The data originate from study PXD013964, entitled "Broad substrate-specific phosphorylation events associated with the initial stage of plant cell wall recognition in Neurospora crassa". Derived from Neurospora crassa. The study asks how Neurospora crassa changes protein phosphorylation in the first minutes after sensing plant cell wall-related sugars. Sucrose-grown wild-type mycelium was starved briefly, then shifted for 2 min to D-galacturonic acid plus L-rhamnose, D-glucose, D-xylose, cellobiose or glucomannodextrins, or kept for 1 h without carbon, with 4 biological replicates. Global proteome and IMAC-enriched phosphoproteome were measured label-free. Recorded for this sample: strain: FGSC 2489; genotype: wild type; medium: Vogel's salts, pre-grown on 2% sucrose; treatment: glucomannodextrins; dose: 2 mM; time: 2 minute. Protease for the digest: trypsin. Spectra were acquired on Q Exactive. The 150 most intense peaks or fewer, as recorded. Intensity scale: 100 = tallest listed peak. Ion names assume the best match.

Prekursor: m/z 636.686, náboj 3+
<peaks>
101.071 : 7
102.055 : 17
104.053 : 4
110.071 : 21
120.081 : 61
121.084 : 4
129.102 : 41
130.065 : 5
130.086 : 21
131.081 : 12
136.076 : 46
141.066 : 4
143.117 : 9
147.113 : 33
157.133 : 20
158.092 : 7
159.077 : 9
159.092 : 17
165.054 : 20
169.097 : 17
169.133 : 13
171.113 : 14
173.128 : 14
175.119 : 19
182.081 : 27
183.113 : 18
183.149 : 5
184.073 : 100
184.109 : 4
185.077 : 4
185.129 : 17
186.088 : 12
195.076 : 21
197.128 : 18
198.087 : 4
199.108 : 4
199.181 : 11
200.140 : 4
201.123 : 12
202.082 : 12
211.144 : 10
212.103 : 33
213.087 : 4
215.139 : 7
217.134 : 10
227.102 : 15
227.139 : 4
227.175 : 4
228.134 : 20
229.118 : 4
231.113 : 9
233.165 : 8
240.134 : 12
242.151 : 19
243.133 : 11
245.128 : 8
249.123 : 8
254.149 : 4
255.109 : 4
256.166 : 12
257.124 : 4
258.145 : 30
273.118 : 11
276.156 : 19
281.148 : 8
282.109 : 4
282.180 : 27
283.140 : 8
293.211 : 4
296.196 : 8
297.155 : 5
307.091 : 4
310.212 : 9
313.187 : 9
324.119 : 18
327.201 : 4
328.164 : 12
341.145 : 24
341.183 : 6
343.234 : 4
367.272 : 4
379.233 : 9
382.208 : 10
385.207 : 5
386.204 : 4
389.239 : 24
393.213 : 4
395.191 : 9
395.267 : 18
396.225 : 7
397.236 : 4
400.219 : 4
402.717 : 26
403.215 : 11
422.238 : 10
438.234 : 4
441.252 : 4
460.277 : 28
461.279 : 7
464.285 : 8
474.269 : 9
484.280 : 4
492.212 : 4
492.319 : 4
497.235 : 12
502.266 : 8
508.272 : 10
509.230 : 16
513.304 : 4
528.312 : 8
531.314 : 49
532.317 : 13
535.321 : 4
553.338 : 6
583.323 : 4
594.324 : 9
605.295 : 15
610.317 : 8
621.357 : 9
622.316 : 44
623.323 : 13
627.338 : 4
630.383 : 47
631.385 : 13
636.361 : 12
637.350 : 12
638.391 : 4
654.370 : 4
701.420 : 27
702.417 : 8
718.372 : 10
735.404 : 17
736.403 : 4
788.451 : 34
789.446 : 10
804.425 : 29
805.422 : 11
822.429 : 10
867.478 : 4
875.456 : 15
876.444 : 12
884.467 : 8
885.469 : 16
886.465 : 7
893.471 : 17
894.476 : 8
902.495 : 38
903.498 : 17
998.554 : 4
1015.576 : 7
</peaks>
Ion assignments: y1 +K 147.113, y2 +E 276.156, y3 +L 389.239, y4 +A 460.277, y5 +A 531.314, y6 +V 630.383, y7 +A 701.420, y8 +S 788.451, y9 +N 902.495, y10 +L 1015.576, b2 +NP 212.103, b3 +E 341.145, b5 +PA 509.230, b6 +L 622.316, b7 +L 735.404, b8 +S 822.429, b9 +A 893.471, y1-H2O 129.102, y1-NH3 130.086, y2-H2O 258.145, y5-H2O 513.304, y9-NH3 885.469, y10-NH3 998.554, b2-NH3 195.076, b3-NH3 324.119, b5-NH3 492.212, b6-NH3 605.295, b7-NH3 718.372, b8-H2O 804.425, b9-H2O 875.456, b9-NH3 876.444, a2 184.109, a6 594.324, int AVA 242.151, int NSA-H2O 255.109, int AAL 256.166, int NSA 273.118, int PAL 282.180, int AVAA 313.187, int AALE 385.207, int SALN 386.204, int PEPA 395.191, int PALL 395.267, int PALLSA 553.338, int PEPALL 621.357, Imm-E 102.055, y4 isotope 461.279, y5 isotope 532.317, b6 isotope 623.323, y6 isotope 631.385, y7 isotope 702.417, b7 isotope 736.403, b8-H2O isotope 805.422, y9-NH3 isotope 886.465, b9 isotope 894.476, y9 isotope 903.498
Best hit: NPEPALLSALNSAVAALEK (firm, 99%)
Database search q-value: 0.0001 | Protein's organism: Neurospora crassa | Observed mass: 1907.036 Da | Order not fixed by the main ion series: N1-P2, P4-A5